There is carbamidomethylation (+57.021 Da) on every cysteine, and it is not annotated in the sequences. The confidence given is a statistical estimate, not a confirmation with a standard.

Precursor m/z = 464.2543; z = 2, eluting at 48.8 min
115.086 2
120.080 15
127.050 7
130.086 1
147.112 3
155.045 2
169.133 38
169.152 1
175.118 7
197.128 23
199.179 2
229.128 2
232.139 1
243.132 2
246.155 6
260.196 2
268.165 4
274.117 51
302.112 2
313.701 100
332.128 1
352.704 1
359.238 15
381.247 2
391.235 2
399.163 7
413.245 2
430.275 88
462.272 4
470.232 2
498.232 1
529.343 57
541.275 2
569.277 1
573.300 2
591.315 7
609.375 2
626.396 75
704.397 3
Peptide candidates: {"N[-17.0265]GFPVALAR": 0.70, "none of these": 0.30}
Annotated peaks:
y(1)	175.12
y(2)	246.16
y(3)	359.24
y(4)	430.28
y(5)	529.34
y(6)	626.40
y(6)^2	313.70
b(2)	155.05
b(3)	302.11
b(4)	399.16
b(5)	498.23
y(2)-NH3	229.13
y(4)-NH3	413.25
y(6)-NH3	609.38
a(2)	127.05
a(3)	274.12
int PV-CO	169.13
int PV	197.13
int PVA	268.17
int PVAL	381.25
F immonium	120.08

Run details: Taxonomy: Homo sapiens. Sample details: material: colon biopsy tissue; clinical group: severe ulcerative colitis; treatment: none (no infliximab history). The protein sample was treated with trypsin for digestion. The fragmentation method was HCD, and the measurements were made on Orbitrap Exploris 480.